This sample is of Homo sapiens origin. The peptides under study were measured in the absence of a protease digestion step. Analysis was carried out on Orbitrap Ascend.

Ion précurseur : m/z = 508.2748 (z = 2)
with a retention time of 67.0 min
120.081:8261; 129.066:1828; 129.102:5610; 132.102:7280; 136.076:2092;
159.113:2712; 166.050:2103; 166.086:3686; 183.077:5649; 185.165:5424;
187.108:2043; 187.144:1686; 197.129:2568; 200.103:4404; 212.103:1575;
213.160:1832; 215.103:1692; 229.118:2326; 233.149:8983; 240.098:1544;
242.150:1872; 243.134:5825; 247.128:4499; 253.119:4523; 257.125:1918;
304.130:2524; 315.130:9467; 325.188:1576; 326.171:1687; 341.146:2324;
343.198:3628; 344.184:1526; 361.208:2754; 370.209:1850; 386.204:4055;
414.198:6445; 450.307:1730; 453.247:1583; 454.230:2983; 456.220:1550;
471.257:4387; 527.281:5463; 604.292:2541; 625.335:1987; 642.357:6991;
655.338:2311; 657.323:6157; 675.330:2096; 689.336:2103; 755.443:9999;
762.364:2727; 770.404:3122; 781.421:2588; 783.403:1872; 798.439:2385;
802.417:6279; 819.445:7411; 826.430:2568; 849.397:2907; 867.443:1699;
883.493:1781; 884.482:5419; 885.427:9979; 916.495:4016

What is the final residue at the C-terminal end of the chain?
The residue is leucine or isoleucine (L/I).

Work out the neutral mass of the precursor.
1014.535 Da. Working: subtract the proton mass 1.00728 from the m/z, then multiply by 2.

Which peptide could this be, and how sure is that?
AQDVIQQTL
Reliability: 0.99

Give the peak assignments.
132.102 y1+
183.077 b2-NH3+
200.103 b2+
233.149 y2+
315.130 b3+
343.198 y3-H2O+
344.184 y3-NH3+
361.208 y3+
370.209 internal-IQQ
386.204 a4+
414.198 b4+
471.257 y4-H2O+
527.281 b5+
655.338 b6+
783.403 b7+
798.439 y7-H2O+

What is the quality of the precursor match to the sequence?
theoretical_mz=508.2746; error=+0.5 ppm.

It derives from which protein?
1-phosphatidylinositol 4,5-bisphosphate phosphodiesterase epsilon-1 (PLCE1, Q9P212), residues 2161 to 2169.

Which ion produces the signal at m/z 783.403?
The ion b7+ gives the peak at m/z 783.403; it corresponds to the first 7 residues (AQDVIQQ), charge 1+.

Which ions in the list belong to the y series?
y1, y2 and y3.